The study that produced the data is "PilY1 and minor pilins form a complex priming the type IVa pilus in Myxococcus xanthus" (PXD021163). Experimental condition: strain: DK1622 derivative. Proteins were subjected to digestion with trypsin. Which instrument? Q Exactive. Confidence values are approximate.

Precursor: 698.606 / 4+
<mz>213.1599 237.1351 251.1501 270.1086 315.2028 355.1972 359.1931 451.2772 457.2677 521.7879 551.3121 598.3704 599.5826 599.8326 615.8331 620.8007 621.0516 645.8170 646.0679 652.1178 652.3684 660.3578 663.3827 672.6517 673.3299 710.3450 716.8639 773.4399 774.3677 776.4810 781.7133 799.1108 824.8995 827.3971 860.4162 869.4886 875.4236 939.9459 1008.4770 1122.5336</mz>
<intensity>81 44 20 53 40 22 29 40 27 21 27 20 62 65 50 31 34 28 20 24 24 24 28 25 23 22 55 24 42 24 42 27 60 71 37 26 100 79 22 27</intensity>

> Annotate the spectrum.
598.3704 [y6], 451.2772 [y8^2 +FR], 551.3121 [y10^2 +AE], 615.8331 [y11^2 +E], 716.8639 [y13^2 +SD], 824.8995 [y15^2 +TD], 875.4236 [y16^2 +T], 939.9459 [y17^2 +E], 1008.4770 [y18^2 +H], 672.6517 [y18^3], 710.3450 [y19^3 +L], 1122.5336 [y20^2 +D], 781.7133 [y21^3 +V], 827.3971 [y22^3 +H], 620.8007 [y22^4], 860.4162 [y23^3 +V], 213.1599 [b2 +VL], 663.3827 [b6], 457.2677 [b8^2 +LH], 521.7879 [b9^2 +E], 237.1351 [internal VH], 251.1501 [internal LH], 621.0516 [y22^4+i]

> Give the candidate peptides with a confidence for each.
1. VLVHVDLHETTDSDEAEFRPALAAR [99%]